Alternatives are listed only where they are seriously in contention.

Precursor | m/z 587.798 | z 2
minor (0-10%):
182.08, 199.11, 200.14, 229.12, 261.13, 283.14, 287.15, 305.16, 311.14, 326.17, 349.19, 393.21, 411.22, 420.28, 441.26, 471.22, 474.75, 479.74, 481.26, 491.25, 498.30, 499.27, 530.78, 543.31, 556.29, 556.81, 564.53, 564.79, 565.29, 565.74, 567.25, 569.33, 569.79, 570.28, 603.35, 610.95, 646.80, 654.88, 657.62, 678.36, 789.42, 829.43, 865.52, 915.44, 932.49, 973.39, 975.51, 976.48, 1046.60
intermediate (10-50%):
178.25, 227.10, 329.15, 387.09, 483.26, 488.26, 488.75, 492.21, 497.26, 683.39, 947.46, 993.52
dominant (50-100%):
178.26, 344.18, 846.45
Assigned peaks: 182.08 = y1 +Y, 329.15 = y2 +F, 492.21 = y3 +Y, 947.46 = y7, 530.78 = y8++ +L, 441.26 = b4, 683.39 = b6 +EL, 846.45 = b7 +Y, 993.52 = b8 +F, 497.26 = b8++, 311.14 = y2-H2O, 829.43 = b7-NH3, 975.51 = b8-H2O, 976.48 = b8-NH3, 488.26 = b8-H2O++, 488.75 = b8-NH3++, 200.14 = a2
Call: NLGRELYFY (firm, 99%)
Calculated mass: 1173.5819 Da | Intensity explained: 47% | Backbone bonds with an ion: 6 of 8 | Taxon: Homo sapiens | Observed mass: 1173.581 Da | Order not fixed by the main ion series: G3-R4, E5-L6

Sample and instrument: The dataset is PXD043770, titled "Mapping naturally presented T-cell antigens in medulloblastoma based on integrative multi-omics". Species: Homo sapiens. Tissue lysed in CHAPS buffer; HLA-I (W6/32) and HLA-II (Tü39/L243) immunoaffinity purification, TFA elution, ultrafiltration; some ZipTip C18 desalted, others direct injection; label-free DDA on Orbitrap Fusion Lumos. Sample details: material: brain tumor tissue; clinical group: medulloblastoma; extract: HLA class I immunoprecipitation (W6/32). These are peptides measured without any protease digest. The spectra come from Orbitrap Fusion Lumos, and fragmentation was by CID.